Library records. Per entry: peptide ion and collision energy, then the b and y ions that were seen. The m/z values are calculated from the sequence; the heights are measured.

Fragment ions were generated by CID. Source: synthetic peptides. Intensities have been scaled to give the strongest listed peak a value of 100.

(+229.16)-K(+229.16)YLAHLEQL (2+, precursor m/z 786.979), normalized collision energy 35
467.810 9 b4²⁺
536.339 61 b5²⁺
587.428 5 b1
592.881 44 b6²⁺
639.346 8 y5
657.403 98 b7²⁺
710.383 6 y6
721.432 100 b8²⁺
750.491 5 b2
823.467 2 y7
863.576 10 b3
934.613 18 b4
986.531 2 y8
1071.672 7 b5
1184.756 3 b6
1313.798 3 b7

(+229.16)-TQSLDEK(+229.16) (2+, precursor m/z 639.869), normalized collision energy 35
331.218 10 b1
376.276 22 y1
459.276 12 b2
505.318 93 y2
546.308 10 b3
620.345 15 y3
659.393 7 b4
733.429 10 y4
774.419 100 b5
820.461 19 y5
903.462 18 b6
948.520 9 y6

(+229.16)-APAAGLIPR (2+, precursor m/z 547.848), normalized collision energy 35
175.119 4 y1
272.172 9 y2
301.207 39 b1
385.256 2 y3
398.260 3 b2
469.297 4 b3
498.340 1 y4
540.334 1 b4
555.361 4 y5
597.356 11 b5
626.398 5 y6
697.436 3 y7
710.440 28 b6
794.488 100 y8
823.524 32 b7
920.577 2 b8

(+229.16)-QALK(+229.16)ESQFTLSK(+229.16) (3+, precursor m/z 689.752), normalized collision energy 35
358.229 17 b1
376.276 17 y1
429.266 11 b2
450.308 16 b4²⁺
463.308 49 y2
514.829 36 b5²⁺
542.350 10 b3
558.345 19 b6²⁺
576.392 35 y3
622.374 100 b7²⁺
677.440 37 y4
695.908 19 b8²⁺
746.432 56 b9²⁺
763.453 23 y9²⁺
802.974 37 b10²⁺
819.995 22 y10²⁺
824.508 34 y5
846.490 20 b11²⁺
855.514 32 y11²⁺
899.608 2 b4
952.567 7 y6
1028.651 2 b5
1039.599 17 y7
1115.682 2 b6
1168.641 5 y8

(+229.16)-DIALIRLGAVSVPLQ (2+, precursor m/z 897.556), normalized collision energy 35
345.197 14 b1
357.213 18 y3
456.282 3 y4
458.281 7 b2
529.318 10 b3
541.350 1 b8²⁺
576.869 4 b9²⁺
626.403 17 b10²⁺
642.382 16 y6
669.919 77 b11²⁺
719.453 100 b12²⁺
755.486 11 b5
767.980 35 b13²⁺
824.522 73 b14²⁺
911.588 5 b6
1024.672 4 b7
1039.626 10 y10
1081.693 3 b8
1152.730 16 b9
1251.799 17 b10
1265.794 7 y12
1336.831 10 y13
1338.831 12 b11
1437.899 70 b12
1449.915 10 y14

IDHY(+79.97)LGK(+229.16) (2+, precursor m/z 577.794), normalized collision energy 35
229.118 2 b2
366.177 9 b3
376.276 12 y1
433.297 34 y2
463.739 100 y5²⁺
521.252 20 y6²⁺
546.381 37 y3
609.207 18 b4
722.291 17 b5
779.312 3 b6
789.411 24 y4

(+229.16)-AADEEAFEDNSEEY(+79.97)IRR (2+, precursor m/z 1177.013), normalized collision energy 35
372.244 3 b2
444.304 1 y3
487.271 59 b3
616.314 13 b4
687.334 6 y4
745.357 23 b5
816.394 19 b6
933.881 4 y14²⁺
945.419 3 y6
963.462 11 b7
991.394 2 y15²⁺
1026.913 6 y16²⁺
1032.451 8 y7
1089.957 12 b16²⁺
1092.505 26 b8
1146.494 54 y8
1207.532 100 b9
1261.521 8 y9
1321.575 7 b10
1390.563 5 y10
1408.607 3 b11
1537.649 13 b12
1608.669 6 y12
1666.692 9 b13
1737.712 2 y13
1866.754 9 y14
1909.721 1 b14

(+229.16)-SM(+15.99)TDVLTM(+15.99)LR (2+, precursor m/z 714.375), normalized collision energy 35
649.370 11 y5
680.312 89 b4
748.439 100 y6
779.381 22 b5
863.466 11 y7
892.465 22 b6

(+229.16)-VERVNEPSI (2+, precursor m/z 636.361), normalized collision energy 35
219.134 4 y2
316.187 16 y3
329.239 4 b1
414.250 24 b5²⁺
458.281 8 b2
478.772 100 b6²⁺
527.298 20 b7²⁺
570.814 38 b8²⁺
614.382 12 b3
713.451 2 b4
814.442 12 y7
827.494 6 b5
943.484 14 y8
956.536 24 b6

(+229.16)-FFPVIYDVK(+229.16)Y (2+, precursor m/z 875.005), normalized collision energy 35
377.239 31 b1
458.753 2 y5²⁺
515.295 1 y6²⁺
524.307 62 b2
539.339 10 y2
613.355 1 y8²⁺
621.360 4 b3
638.407 56 y3
686.889 5 y9²⁺
720.428 12 b4
753.434 9 y4
784.468 46 b9²⁺
833.512 15 b5
916.498 19 y5
996.576 6 b6
1029.582 17 y6
1111.603 42 b7
1128.650 7 y7
1210.671 4 b8
1225.703 100 y8
1372.771 16 y9

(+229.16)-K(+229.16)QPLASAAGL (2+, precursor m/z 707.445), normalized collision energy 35
498.834 25 b5²⁺
542.350 39 b6²⁺
577.869 77 b7²⁺
587.428 8 b1
602.351 1 y7
613.387 100 b8²⁺
641.898 74 b9²⁺
715.487 7 b2
827.462 1 y9
925.624 5 b4
996.661 7 b5
1083.693 2 b6
1154.730 2 b7

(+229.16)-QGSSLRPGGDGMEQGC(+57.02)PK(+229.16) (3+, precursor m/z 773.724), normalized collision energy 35
345.694 2 y4²⁺
358.229 5 b1
376.276 5 y1
415.250 2 b2
429.753 12 b6²⁺
473.328 26 y2
474.245 8 y6²⁺
502.282 3 b3
506.790 1 b8²⁺
535.301 2 b9²⁺
539.765 1 y7²⁺
589.314 5 b4
592.815 100 b10²⁺
621.325 4 b11²⁺
625.789 1 y9²⁺
633.359 4 y3
654.300 2 y10²⁺
682.810 7 y11²⁺
686.846 4 b12²⁺
690.381 10 y4
702.398 7 b5
731.337 9 y12²⁺
751.367 38 b13²⁺
809.387 2 y13²⁺
815.396 7 b14²⁺
818.439 9 y5
843.907 6 b15²⁺
858.500 6 b6
865.929 3 y14²⁺
909.445 10 y15²⁺
923.922 13 b16²⁺
947.482 4 y6
952.961 2 y16²⁺
955.552 4 b7
972.449 4 b17²⁺
981.472 26 y17²⁺
1012.574 1 b8
1078.522 1 y7
1135.544 37 y8
1184.622 5 b10
1250.571 1 y9
1307.592 1 y10
1461.666 5 y12

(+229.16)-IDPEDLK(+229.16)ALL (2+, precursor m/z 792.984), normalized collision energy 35
343.254 11 b1
458.281 100 b2
621.861 2 y9²⁺
635.376 19 b7²⁺
670.895 30 b8²⁺
673.481 5 y4
684.377 6 b4
727.437 45 b9²⁺
786.565 24 y5
799.404 23 b5
901.592 5 y6
912.488 2 b6
1127.687 83 y8
1242.714 10 y9